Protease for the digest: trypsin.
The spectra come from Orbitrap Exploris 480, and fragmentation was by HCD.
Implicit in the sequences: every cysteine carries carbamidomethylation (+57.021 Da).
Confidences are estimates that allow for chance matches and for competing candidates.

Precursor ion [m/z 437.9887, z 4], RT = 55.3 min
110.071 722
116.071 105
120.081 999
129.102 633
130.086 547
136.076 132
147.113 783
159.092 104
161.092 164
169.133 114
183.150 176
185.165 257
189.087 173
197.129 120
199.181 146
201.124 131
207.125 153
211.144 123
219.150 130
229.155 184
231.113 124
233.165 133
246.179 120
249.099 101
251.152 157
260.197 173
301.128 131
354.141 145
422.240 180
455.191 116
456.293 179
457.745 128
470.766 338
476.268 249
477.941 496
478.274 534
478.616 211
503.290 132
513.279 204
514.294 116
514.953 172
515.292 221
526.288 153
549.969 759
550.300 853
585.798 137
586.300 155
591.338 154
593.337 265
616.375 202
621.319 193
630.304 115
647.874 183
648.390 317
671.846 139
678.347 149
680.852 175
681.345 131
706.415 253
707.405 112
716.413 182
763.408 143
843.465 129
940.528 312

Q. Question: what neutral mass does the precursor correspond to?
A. 1747.926 Da, which is the difference m/z − 1.00728 multiplied by 4.

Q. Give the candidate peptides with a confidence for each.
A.
- TSEHLLQPHIDAFLK (99%)

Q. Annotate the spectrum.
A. 110.071 = immonium H, 120.081 = immonium F, 129.102 = y1-H2O, 130.086 = y1-NH3, 147.113 = y1, 161.092 = a2, 189.087 = b2, 251.152 = HL internal, 260.197 = y2, 354.141 = SEH internal, 422.240 = y7²⁺, 455.191 = b4, 470.766 = y8²⁺, 477.941 = y12³⁺, 478.274 = y12³⁺ isotope, 526.288 = y9-NH3²⁺, 549.969 = y14³⁺, 550.300 = y14³⁺ isotope, 591.338 = y10²⁺, 593.337 = y5, 647.874 = y11²⁺, 671.846 = b12²⁺, 706.415 = y6, 707.405 = y12-H2O²⁺, 716.413 = y12²⁺, 843.465 = y7, 940.528 = y8

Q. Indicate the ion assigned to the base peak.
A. m/z 120.081, ion immonium F, the immonium ion of phenylalanine.

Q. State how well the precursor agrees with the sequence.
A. 0.0 ppm, based on a calculated m/z of 437.9887.

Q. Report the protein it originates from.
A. Multimerin-2 (Mmrn2, A6H6E2), residues 224 to 238.